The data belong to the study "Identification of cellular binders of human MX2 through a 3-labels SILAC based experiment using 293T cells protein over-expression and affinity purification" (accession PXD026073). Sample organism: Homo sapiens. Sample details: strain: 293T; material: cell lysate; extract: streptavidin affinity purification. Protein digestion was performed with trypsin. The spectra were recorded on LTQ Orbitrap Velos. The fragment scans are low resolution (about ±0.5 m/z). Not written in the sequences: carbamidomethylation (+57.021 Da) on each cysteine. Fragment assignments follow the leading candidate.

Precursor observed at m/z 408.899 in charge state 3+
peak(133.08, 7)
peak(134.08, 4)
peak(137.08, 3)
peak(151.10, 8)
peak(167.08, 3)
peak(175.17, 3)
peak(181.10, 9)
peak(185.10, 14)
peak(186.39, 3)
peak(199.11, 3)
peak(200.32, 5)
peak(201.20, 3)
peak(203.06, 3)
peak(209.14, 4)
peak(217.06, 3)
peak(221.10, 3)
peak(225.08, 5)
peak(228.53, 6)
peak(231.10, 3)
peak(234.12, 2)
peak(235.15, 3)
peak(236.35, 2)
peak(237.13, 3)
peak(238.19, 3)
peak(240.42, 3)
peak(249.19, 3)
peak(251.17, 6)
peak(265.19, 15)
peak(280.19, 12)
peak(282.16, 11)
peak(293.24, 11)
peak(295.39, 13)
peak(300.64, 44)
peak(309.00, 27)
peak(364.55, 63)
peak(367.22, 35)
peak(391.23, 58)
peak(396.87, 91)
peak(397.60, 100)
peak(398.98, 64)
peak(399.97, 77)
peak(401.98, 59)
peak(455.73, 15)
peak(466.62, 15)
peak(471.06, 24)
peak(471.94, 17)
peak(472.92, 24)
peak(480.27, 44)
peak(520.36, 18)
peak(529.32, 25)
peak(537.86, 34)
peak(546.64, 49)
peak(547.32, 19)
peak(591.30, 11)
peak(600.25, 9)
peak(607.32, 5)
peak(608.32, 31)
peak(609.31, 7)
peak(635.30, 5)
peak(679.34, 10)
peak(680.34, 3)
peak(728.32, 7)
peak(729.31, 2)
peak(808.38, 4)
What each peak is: 133.08 [y1-H2O], 151.10 [y1], 280.19 [y2 or b2], 309.00 [b5 2+], 367.22 [y3], 480.27 [y4], 537.86 [b9 2+], 546.64 [y9 2+], 591.30 [y5-NH3], 608.32 [y5], 609.31 [y5 isotope], 679.34 [y6], 680.34 [y6 isotope], 808.38 [y7]
Proposed sequence: K[Label:2H(4)]FHEAQLSEK[Label:2H(4)] [0.99]
Modifications: a SILAC label on K1 and a SILAC label on K10
Chemical formula: C54H77[2H]8N15O17
Calculated monoisotopic mass: 1223.6750 Da
Share of listed intensity explained: 24%
Bond coverage: 7 of 9
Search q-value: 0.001
Protein match: Nuclear pore complex protein Nup155 (NUP155, O75694)
Protein positions: 766-775
Precursor neutral mass: 1223.675 Da